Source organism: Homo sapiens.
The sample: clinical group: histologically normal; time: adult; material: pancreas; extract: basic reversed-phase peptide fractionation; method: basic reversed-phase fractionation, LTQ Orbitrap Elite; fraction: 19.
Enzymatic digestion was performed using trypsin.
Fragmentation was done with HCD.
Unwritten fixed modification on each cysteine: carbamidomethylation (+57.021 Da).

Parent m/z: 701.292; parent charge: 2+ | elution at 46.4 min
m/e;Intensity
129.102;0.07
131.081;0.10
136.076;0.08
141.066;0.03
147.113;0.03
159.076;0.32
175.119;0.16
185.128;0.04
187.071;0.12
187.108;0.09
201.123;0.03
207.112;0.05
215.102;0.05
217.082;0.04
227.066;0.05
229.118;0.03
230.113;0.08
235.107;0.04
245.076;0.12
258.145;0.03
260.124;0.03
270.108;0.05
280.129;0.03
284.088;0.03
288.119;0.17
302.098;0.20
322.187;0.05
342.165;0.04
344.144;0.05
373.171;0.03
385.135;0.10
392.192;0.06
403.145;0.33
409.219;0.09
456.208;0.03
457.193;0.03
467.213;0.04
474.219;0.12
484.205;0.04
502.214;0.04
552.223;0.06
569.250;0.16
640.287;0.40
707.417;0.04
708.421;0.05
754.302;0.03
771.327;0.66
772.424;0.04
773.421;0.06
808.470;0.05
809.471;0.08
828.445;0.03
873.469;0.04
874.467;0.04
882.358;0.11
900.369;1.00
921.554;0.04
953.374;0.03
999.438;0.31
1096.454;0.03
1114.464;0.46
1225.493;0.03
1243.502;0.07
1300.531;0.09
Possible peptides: {"TGEDVEMACSFR": "near certain"}
Mods: only the fixed ones
Chemical formula: C56H88N16O22S2
Calculated monoisotopic mass: 1400.5701 Da
Bonds covered: 11 of 11
Source protein: V-set and transmembrane domain-containing protein 2-like protein (VSTM2L, Q96N03)
Position in protein: 54-65
Taxon: Homo sapiens
Order not fixed by the main ion series: none
Ion assignments: {"900.369": "y7", "771.327": "y6", "1114.464": "y9", "640.287": "y5", "403.145": "b4", "159.076": "b2", "999.438": "y8", "302.098": "int(GED)", "288.119": "b3", "569.250": "y4", "175.119": "y1", "245.076": "int(ED)", "187.071": "int(GE)", "474.219": "a5", "882.358": "y7-18", "385.135": "b4-18", "131.081": "a2", "409.219": "y3", "1300.531": "y11", "187.108": "int(DV-28)", "1243.502": "y10", "392.192": "y3-17", "552.223": "y4-17", "322.187": "y2", "344.144": "int(EDV)", "227.066": "int(ED-18)", "207.112": "int(SF-28)", "215.102": "int(DV)", "270.108": "b3-18", "502.214": "b5", "217.082": "int(ED-28)", "484.205": "b5-18", "235.107": "int(SF)", "201.123": "int(VE-28)", "754.302": "y6-17", "1096.454": "y9-18", "141.066": "b2-18", "229.118": "int(VE)", "260.124": "a3", "284.088": "int(GED-18)", "1225.493": "y10-18"}